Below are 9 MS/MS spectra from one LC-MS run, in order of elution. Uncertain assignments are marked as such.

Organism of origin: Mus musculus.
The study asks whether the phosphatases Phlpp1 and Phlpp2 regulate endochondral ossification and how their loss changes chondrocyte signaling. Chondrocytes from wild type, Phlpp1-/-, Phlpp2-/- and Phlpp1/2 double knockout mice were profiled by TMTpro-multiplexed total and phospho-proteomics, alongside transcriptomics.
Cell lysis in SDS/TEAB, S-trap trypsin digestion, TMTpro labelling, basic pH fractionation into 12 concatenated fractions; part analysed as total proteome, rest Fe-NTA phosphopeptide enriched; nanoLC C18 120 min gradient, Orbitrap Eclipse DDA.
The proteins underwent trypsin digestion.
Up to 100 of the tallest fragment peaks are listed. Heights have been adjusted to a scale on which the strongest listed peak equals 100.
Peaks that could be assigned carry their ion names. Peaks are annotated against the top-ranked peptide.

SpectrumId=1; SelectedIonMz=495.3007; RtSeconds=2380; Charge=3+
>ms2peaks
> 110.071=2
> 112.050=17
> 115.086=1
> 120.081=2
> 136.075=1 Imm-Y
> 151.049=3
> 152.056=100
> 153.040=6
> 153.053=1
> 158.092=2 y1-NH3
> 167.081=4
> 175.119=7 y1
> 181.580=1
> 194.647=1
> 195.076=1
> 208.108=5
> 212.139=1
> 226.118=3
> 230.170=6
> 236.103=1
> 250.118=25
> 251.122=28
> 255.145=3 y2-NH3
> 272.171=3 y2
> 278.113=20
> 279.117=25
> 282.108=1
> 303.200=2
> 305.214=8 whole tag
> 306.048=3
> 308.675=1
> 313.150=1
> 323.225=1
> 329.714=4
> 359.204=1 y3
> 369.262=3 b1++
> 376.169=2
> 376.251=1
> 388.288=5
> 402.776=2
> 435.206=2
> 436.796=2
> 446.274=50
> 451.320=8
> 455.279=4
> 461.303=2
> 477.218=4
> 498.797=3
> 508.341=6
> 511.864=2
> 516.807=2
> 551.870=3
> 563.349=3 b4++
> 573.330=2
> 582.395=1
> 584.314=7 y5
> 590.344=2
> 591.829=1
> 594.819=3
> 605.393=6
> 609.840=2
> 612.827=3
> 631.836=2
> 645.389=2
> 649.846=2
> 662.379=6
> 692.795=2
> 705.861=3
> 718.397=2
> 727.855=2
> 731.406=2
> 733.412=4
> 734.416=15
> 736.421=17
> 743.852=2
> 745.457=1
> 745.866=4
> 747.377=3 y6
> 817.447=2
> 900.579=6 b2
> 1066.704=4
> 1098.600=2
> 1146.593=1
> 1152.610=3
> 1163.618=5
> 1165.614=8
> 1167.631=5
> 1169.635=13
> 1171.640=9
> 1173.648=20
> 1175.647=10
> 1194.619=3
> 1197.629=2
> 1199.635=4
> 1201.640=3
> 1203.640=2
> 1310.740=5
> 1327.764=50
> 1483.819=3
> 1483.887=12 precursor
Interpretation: [TMTpro]-K[TMTpro]YPQSPR
Chance of being right: 90%
Share of listed intensity explained: 9%; Neutral mass: 1482.880 Da

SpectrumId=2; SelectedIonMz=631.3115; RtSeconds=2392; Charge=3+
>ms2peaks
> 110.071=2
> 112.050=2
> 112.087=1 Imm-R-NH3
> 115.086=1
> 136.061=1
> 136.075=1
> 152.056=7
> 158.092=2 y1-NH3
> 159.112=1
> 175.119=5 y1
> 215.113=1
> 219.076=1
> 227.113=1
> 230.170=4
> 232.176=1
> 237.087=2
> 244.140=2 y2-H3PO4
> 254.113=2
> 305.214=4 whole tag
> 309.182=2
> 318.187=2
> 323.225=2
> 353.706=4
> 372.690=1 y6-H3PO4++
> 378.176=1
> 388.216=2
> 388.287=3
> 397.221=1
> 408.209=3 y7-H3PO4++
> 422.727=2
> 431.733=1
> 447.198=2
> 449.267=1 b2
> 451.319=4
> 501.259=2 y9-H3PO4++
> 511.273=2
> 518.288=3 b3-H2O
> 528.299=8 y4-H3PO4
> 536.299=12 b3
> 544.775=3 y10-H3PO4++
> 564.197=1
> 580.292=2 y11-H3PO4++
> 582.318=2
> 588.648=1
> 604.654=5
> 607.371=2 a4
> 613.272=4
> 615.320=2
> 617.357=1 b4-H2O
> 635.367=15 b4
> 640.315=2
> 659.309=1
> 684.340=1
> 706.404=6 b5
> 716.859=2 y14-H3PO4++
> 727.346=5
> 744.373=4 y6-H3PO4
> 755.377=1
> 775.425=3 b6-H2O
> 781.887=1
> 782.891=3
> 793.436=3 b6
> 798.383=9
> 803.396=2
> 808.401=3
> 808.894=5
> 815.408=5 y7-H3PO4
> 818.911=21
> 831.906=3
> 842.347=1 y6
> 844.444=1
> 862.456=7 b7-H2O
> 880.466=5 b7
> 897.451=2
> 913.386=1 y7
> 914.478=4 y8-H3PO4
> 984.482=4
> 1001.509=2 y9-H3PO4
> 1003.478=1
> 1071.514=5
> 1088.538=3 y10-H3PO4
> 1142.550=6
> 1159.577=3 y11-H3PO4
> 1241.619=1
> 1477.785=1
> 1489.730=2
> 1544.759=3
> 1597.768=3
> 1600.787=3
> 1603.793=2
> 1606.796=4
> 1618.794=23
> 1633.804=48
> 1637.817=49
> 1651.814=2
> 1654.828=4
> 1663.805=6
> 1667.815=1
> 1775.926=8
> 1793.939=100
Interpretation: [TMTpro]-GSSVASSVASEQRS[Phospho]R
Chance of being right: 98%
Share of listed intensity explained: 22%; Neutral mass: 1890.913 Da

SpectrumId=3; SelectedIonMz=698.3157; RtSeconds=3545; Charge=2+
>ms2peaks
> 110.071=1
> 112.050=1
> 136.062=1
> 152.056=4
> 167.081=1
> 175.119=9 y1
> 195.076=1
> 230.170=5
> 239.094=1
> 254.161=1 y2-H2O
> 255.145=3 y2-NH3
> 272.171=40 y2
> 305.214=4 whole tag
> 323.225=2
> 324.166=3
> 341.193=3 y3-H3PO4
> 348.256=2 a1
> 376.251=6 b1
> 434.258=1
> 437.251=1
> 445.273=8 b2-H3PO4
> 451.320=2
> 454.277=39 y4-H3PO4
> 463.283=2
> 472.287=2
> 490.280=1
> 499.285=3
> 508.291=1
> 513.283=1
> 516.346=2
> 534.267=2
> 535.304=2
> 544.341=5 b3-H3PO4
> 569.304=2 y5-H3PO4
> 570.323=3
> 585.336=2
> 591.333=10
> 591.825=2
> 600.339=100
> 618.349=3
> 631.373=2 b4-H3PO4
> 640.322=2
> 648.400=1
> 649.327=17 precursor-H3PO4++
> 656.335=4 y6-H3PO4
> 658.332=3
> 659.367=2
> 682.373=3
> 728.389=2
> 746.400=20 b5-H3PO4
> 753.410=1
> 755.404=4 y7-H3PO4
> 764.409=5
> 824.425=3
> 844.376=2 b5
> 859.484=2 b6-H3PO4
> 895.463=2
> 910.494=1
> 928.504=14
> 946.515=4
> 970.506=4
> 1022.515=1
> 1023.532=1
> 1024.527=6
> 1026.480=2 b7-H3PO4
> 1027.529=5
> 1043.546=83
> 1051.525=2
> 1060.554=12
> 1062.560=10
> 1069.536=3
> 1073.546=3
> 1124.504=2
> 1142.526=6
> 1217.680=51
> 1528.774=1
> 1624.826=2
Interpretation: [TMTpro]-AS[Phospho]VSDLS[Phospho]PR
Chance of being right: 99%
Share of listed intensity explained: 31%; Neutral mass: 1394.617 Da

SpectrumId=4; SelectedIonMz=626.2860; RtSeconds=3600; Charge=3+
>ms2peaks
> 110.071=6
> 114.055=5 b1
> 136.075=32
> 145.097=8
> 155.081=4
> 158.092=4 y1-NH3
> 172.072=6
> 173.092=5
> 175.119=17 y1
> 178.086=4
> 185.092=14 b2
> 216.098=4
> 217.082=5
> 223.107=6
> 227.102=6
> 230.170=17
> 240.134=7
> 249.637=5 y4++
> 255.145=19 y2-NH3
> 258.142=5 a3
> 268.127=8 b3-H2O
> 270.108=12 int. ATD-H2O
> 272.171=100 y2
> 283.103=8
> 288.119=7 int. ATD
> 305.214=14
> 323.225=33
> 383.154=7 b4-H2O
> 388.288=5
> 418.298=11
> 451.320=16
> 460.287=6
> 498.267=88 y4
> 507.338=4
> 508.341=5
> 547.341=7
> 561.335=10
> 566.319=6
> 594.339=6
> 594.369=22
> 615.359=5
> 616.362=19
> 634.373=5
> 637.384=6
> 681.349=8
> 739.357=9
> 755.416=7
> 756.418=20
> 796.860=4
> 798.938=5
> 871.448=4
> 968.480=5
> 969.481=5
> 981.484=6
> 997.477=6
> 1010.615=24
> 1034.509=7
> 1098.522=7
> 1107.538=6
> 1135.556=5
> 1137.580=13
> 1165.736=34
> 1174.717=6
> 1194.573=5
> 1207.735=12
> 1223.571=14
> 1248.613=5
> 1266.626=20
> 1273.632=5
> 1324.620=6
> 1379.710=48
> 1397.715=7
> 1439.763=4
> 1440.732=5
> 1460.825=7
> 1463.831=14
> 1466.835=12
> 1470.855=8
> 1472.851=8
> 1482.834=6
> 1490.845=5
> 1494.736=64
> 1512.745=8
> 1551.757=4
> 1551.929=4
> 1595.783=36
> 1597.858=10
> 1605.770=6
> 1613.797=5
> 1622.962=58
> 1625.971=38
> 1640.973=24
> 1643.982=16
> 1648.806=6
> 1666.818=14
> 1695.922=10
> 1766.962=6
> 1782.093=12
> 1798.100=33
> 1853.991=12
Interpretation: [Acetyl]-AATDLERVS[Phospho]NAEPEPR
Chance of being right: 70%
Other candidates: [Acetyl]-AAT[Phospho]DLERVSNAEPEPR (20%)
Neutral mass: 1875.836 Da

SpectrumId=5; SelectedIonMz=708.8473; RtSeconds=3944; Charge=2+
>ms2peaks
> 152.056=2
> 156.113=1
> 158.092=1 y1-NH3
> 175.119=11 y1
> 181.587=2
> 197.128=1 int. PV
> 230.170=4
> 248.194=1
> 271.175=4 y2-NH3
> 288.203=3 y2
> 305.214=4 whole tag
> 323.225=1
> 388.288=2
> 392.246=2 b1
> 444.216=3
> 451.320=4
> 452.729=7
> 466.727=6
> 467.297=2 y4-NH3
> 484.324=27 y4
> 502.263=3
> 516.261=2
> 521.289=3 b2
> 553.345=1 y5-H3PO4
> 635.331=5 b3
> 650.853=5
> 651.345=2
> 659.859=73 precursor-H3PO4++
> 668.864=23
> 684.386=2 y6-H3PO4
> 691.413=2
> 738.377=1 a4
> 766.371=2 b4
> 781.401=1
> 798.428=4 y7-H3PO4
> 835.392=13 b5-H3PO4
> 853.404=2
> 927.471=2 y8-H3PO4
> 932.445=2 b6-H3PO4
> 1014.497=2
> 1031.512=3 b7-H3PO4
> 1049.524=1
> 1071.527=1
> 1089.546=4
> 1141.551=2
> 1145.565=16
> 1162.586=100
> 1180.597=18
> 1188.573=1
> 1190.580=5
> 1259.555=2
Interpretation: [TMTpro]-SENMS[Phospho]PVLR
Chance of being right: 99%
Share of listed intensity explained: 43%; Neutral mass: 1415.680 Da

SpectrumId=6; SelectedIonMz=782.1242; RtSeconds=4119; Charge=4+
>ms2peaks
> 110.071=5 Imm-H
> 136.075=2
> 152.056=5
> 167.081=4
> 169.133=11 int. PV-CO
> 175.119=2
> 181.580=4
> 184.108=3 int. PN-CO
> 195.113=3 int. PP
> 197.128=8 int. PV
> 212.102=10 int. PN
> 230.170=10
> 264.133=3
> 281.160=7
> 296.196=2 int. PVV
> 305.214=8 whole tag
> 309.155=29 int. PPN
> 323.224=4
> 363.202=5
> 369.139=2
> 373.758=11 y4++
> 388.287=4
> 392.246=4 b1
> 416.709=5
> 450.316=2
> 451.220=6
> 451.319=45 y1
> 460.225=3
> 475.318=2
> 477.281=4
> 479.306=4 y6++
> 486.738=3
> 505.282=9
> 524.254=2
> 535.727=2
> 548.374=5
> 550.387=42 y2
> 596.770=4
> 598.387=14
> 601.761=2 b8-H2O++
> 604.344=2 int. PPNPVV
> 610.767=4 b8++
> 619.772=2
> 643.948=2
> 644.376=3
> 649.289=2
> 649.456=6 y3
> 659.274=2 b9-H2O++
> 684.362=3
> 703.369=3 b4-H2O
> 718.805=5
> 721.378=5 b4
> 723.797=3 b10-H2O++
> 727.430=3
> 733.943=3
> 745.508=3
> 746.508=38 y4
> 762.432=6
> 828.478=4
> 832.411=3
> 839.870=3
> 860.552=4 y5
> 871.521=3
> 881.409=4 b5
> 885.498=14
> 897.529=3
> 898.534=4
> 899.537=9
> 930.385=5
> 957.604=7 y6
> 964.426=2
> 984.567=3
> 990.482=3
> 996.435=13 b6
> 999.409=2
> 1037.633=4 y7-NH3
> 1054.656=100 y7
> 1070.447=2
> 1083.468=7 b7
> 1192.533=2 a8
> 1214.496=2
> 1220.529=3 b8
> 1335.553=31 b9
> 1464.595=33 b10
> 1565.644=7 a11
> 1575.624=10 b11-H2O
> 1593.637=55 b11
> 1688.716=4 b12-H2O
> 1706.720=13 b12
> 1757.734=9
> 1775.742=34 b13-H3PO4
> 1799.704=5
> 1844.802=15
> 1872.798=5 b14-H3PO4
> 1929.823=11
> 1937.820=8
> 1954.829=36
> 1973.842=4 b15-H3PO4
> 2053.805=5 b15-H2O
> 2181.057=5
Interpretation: [TMTpro]-SNSQC[Carbamidomethyl]DSHDEEIS[Phospho]PTPPNPVVK[TMTpro]
Chance of being right: 90%
Other candidates: [TMTpro]-SNSQC[Carbamidomethyl]DSHDEEISPT[Phospho]PPNPVVK[TMTpro] (5%)
Share of listed intensity explained: 67%; Neutral mass: 3124.468 Da

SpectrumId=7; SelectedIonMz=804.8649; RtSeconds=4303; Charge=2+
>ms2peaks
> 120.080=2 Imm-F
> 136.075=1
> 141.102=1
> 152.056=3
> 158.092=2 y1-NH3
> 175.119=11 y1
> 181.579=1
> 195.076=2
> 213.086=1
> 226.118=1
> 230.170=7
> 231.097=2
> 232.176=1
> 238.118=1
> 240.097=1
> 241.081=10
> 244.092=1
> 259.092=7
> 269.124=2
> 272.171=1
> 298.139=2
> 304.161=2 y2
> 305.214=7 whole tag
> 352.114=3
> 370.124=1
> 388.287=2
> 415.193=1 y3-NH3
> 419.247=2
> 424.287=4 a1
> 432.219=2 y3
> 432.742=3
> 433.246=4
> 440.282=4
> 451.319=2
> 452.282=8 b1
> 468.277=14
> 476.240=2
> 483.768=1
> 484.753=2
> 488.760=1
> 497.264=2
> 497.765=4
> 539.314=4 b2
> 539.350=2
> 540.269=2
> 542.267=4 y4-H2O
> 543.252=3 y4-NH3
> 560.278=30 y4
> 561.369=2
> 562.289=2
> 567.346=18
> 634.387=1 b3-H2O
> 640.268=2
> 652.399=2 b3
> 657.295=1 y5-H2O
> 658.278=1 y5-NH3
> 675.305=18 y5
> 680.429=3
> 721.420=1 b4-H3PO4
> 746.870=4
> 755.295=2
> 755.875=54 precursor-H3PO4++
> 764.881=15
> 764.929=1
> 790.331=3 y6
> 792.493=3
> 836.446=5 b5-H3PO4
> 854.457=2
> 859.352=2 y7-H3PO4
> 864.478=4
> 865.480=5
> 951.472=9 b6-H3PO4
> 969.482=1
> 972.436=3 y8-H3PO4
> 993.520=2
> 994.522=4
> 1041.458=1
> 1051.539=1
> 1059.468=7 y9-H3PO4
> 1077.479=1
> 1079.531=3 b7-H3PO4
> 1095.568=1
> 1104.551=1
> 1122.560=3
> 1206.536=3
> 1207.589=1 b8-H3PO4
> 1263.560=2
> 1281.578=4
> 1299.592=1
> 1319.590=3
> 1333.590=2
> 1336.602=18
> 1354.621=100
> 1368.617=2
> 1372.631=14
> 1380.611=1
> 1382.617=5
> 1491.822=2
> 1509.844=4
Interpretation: [TMTpro]-FSLS[Phospho]DDQQER
Chance of being right: 99%
Share of listed intensity explained: 37%; Neutral mass: 1607.715 Da

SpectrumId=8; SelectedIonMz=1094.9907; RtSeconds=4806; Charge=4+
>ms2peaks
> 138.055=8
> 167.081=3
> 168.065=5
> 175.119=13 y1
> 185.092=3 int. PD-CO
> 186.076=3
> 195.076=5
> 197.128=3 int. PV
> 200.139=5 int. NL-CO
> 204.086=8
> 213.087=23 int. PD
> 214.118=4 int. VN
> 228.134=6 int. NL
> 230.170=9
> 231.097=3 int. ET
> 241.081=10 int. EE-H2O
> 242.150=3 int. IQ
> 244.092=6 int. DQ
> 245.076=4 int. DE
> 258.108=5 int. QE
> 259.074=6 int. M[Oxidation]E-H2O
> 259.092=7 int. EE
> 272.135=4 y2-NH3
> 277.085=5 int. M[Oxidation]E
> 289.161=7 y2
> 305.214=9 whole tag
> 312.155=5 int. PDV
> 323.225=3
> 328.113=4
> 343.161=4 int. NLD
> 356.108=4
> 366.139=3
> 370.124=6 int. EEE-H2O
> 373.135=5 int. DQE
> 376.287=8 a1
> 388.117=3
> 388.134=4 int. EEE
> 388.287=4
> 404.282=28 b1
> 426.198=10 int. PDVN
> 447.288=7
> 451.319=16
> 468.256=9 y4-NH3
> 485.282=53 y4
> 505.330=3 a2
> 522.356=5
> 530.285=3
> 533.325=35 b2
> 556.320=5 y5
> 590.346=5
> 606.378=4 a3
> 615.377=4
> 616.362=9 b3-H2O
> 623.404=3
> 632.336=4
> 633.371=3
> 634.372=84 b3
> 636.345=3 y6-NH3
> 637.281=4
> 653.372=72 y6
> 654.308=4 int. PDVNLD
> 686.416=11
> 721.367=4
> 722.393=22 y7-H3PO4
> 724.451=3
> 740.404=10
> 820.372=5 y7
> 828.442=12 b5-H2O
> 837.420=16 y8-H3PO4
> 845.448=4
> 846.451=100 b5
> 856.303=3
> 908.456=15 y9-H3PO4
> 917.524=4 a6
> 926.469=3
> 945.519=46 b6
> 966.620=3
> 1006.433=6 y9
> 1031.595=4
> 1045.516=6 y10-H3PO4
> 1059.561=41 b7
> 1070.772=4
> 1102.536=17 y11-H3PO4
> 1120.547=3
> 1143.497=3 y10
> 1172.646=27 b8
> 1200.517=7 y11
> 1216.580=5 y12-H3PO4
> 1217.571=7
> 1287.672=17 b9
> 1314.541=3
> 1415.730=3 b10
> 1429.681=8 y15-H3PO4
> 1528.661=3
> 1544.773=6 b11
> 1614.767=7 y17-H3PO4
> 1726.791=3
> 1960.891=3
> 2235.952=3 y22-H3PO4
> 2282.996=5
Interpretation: [TMTpro]-VETPDVNLDQEEEIQM[Oxidation]ETDEGQGGVNGHADS[Phospho]PAPVNR
Chance of being right: 99%
Share of listed intensity explained: 82%; Neutral mass: 4375.934 Da

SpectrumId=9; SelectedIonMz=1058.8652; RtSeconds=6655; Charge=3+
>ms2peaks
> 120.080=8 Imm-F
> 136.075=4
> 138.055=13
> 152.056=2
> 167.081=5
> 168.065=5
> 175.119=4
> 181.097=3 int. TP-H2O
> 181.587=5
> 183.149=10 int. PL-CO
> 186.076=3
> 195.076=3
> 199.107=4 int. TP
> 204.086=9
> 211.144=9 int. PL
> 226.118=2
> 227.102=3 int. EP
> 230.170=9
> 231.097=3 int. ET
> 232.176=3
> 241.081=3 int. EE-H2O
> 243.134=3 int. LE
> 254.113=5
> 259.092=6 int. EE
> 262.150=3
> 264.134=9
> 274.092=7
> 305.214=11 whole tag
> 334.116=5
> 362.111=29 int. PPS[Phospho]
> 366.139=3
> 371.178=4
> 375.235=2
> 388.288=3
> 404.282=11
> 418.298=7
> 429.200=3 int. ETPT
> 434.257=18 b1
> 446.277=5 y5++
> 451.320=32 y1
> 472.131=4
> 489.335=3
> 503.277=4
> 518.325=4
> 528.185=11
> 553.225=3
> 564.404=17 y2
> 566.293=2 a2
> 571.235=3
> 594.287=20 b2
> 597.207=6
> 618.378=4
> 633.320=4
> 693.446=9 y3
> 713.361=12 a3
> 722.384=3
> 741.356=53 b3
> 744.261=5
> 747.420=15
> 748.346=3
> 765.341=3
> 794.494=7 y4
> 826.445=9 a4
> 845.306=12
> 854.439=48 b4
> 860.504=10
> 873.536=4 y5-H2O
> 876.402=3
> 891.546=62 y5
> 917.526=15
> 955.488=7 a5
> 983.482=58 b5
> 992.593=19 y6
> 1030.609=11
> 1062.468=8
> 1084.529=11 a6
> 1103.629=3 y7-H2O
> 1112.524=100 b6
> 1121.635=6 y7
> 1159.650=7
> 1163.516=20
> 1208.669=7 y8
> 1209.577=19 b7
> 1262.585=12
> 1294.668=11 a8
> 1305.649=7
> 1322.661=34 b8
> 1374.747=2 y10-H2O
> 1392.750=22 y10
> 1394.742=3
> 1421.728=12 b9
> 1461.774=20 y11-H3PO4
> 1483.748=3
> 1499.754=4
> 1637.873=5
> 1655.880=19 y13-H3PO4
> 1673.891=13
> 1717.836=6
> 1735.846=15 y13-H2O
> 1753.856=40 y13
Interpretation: [TMTpro]-EC[Carbamidomethyl]FLEEPLVPPS[Phospho]PSSETPTELK[TMTpro]
Chance of being right: 98%
Share of listed intensity explained: 70%; Neutral mass: 3173.574 Da